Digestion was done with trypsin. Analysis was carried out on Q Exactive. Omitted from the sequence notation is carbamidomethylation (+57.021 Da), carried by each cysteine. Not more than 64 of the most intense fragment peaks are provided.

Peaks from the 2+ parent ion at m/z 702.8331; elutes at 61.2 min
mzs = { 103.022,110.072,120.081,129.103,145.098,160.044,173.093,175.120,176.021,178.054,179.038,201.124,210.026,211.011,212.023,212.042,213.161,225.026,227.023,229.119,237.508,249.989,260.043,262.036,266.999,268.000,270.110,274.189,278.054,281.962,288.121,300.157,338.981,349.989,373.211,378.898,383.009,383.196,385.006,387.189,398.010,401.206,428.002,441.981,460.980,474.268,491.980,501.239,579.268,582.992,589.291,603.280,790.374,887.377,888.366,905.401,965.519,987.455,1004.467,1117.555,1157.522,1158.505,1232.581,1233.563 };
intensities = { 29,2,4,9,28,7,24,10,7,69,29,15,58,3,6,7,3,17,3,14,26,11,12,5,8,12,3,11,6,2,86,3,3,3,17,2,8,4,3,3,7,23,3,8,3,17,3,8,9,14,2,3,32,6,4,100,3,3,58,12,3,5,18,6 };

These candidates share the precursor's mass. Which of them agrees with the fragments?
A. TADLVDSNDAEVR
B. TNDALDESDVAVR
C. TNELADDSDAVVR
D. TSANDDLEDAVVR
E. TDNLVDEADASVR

A. Ion matches (b and y): 12 for A, 2 for B, 2 for C, 2 for D and 2 for E.

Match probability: 0.99
Assignments: 175.120 y1; 274.189 y2; 474.268 y4; 589.291 y5; 790.374 y7; 905.401 y8; 1004.467 y9; 1117.555 y10; 1232.581 y11; 173.093 b2; 288.121 b3; 401.206 b4; 888.366 y8-17; 270.110 b3-18; 383.196 b4-18; 145.098 a2; 373.211 a4; 201.124 internal DL-28; 213.161 internal LV; 229.119 internal DL; 300.157 internal ADL